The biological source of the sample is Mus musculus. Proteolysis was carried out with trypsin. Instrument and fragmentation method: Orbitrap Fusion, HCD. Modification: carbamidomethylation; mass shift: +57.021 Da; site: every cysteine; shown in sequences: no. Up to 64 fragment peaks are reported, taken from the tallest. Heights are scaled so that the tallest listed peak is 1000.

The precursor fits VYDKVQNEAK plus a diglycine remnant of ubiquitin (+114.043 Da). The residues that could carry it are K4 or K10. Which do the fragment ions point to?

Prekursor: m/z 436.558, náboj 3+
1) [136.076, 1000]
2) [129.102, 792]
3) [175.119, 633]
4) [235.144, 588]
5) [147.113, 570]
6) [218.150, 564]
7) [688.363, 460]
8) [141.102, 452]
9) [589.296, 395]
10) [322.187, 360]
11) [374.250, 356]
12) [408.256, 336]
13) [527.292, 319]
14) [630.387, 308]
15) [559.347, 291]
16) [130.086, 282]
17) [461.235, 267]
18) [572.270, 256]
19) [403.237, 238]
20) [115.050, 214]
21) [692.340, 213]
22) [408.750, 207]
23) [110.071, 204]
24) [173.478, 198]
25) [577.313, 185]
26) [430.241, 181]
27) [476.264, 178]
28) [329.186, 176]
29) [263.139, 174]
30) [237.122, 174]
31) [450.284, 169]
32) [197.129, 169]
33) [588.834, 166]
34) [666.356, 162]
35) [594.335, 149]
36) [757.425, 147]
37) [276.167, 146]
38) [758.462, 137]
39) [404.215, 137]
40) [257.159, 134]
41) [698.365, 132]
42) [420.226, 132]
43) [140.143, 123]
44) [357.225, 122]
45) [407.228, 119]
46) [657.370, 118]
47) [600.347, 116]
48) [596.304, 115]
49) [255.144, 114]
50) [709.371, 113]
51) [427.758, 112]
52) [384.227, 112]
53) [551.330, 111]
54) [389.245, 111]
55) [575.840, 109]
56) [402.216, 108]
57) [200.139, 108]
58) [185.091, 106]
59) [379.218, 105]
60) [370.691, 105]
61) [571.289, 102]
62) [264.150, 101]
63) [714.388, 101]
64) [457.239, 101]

Modification at K4 explains y1 at 147.113, y2 at 218.150 and y6 at 688.363; modification at K10 does not. Site assignment: K4 (VYDK(+114.04)VQNEAK).

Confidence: 99%
Peak identities:
129.102,y1-H2O
130.086,y1-NH3
136.076,Y immonium
147.113,y1
200.139,y2-H2O
218.150,y2
235.144,a2
263.139,b2
329.186,y3-H2O
457.239,y7-NH3++
461.235,y4
571.289,y5-H2O
572.270,y5-NH3
589.296,y5
688.363,y6